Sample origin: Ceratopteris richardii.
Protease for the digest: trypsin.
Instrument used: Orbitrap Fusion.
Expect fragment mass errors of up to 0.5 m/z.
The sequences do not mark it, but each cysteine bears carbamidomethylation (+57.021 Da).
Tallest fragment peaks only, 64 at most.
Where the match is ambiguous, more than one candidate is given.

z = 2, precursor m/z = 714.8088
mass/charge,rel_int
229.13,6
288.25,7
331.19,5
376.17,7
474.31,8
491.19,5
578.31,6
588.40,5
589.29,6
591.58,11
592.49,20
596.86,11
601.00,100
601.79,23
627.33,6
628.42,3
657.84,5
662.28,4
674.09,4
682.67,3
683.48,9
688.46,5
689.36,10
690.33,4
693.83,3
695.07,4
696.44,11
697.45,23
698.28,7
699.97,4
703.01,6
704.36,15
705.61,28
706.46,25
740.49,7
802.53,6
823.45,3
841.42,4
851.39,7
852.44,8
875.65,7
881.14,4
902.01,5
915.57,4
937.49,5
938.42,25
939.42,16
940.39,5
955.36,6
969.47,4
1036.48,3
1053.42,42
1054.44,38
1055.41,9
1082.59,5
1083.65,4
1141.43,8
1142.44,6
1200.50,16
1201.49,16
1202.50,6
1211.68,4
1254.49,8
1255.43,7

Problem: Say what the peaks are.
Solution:
y2: 288.25
y3: 474.31
y4: 589.29
y5: 704.36
y6: 851.39
y7: 938.42
y8: 1053.42
y9: 1200.50
y9(2+): 601.00
b2: 229.13
b3: 376.17
b4: 491.19
b5: 578.31
b8: 955.36
b9: 1141.43
b10: 1254.49
y8-NH3: 1036.48
precursor-H2O(2+): 705.61
y7+i: 939.42
b9+i: 1142.44
b10+i: 1255.43

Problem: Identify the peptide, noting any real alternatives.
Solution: DLFDSM(+15.99)DDWLR - confident, 99%

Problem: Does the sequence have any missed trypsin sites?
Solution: Missed cleavages: none.

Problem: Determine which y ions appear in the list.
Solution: y2, y3, y4, y5, y6, y7, y8 and y9.

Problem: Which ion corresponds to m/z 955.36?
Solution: The ion b8 gives the peak at m/z 955.36; it corresponds to the first 8 residues (DLFDSMDD), charge 1+.

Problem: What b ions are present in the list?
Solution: b2, b3, b4, b5, b8, b9 and b10.